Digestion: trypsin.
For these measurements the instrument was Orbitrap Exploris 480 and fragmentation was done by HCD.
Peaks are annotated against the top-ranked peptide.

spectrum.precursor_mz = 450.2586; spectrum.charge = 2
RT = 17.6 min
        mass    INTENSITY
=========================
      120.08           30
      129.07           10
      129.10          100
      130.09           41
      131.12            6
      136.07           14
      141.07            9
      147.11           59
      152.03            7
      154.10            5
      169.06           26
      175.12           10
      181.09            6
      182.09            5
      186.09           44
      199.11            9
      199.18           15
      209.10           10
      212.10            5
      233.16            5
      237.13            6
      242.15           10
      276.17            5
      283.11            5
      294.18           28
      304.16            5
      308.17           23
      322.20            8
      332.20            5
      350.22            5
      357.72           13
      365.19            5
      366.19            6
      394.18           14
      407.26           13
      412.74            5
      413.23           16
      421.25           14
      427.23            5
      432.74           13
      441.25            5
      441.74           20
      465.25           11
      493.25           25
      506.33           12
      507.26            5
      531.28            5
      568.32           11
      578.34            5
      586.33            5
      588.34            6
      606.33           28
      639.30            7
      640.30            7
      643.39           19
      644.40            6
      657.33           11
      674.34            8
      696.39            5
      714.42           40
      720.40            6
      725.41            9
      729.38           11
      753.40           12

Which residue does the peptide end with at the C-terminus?
Lysine [K].

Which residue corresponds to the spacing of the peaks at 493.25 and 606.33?
The distance between the peaks is 113.08, which fits the residue mass of leucine or isoleucine (L/I), 113.08.

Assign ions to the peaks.
* 147.11 = y1
* 294.18 = y2
* 407.26 = y3
* 506.33 = y4
* 643.39 = y5
* 322.20 = y5++
* 714.42 = y6
* 357.72 = y6++
* 186.09 = b2
* 394.18 = b4
* 493.25 = b5
* 606.33 = b6
* 753.40 = b7
* 129.10 = y1-H2O
* 130.09 = y1-NH3
* 413.23 = y7-NH3++
* 169.06 = b2-NH3
* 366.19 = a4
* 465.25 = a5
* 578.34 = a6
* 725.41 = a7
* 441.25 = precursor-H2O++
* 441.74 = precursor-NH3++
* 209.10 = internal AH
* 237.13 = internal HV
* 308.17 = internal AHV
* 350.22 = internal HVI
* 421.25 = internal AHVI
* 120.08 = Imm-F

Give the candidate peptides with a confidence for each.
GQAHVIFK (0.98)

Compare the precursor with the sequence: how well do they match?
Against the calculated m/z of 450.2585, the error is +0.2 ppm.

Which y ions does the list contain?
y1, y2, y3, y4, y5 and y6.

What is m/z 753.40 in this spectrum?
The annotation at m/z 753.40 is b7, which stands for the first 7 residues (GQAHVIF), charge 1+.

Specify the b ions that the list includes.
b2, b4, b5, b6 and b7.